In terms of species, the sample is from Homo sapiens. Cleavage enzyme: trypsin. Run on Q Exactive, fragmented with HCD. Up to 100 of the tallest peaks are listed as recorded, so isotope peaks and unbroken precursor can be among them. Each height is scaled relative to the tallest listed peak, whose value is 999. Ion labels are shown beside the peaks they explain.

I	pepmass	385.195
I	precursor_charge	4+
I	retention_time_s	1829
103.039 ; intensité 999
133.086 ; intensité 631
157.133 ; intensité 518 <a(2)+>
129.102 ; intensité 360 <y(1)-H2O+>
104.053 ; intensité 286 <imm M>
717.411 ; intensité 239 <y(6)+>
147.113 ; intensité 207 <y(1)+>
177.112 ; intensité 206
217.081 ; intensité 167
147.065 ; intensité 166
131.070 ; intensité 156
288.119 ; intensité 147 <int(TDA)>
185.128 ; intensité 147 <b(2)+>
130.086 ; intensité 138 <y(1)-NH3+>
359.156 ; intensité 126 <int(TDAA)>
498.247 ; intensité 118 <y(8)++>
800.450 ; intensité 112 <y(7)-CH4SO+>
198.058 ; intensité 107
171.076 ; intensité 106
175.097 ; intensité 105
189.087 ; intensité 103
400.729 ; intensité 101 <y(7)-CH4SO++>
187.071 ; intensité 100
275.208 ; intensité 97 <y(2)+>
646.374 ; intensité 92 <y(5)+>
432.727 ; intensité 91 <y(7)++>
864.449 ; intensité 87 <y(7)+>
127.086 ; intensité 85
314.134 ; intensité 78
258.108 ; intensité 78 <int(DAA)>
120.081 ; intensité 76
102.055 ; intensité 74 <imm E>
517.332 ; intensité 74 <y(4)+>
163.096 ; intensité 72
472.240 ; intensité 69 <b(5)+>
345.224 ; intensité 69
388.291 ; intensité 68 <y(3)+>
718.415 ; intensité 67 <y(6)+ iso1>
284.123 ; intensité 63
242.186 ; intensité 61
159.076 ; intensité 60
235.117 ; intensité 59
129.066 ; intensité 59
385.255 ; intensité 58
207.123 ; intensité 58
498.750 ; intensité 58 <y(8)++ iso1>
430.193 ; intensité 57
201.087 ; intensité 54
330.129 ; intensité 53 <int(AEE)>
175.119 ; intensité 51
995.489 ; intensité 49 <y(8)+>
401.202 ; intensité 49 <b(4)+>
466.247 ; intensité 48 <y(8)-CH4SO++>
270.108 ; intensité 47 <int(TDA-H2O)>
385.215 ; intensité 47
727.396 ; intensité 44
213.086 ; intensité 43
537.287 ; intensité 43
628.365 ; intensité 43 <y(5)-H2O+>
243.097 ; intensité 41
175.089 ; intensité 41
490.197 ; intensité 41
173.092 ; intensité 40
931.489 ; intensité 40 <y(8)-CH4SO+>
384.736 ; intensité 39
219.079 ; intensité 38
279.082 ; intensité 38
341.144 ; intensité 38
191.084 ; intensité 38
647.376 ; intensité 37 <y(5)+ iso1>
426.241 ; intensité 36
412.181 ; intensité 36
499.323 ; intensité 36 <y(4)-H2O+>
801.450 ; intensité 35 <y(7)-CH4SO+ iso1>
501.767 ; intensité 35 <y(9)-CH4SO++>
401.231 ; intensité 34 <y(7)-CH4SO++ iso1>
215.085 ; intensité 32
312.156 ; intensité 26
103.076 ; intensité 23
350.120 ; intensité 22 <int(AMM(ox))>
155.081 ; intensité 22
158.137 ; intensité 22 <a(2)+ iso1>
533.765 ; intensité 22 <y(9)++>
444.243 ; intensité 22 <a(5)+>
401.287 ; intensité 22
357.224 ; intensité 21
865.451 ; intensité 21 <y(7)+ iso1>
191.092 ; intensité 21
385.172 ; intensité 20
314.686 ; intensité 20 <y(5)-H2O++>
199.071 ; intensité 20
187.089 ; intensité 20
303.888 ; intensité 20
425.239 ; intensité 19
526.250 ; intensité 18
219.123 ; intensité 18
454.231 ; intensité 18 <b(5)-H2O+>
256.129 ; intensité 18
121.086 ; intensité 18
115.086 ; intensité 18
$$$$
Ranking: {"AITDAAMM(ox)AEELKK": "99%"}
Mods: oxidation on M8 | Molecular formula: C64H112N16O23S2 | Calculated monoisotopic mass: 1536.7528 Da | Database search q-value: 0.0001 | Precursor neutral mass: 1536.751 Da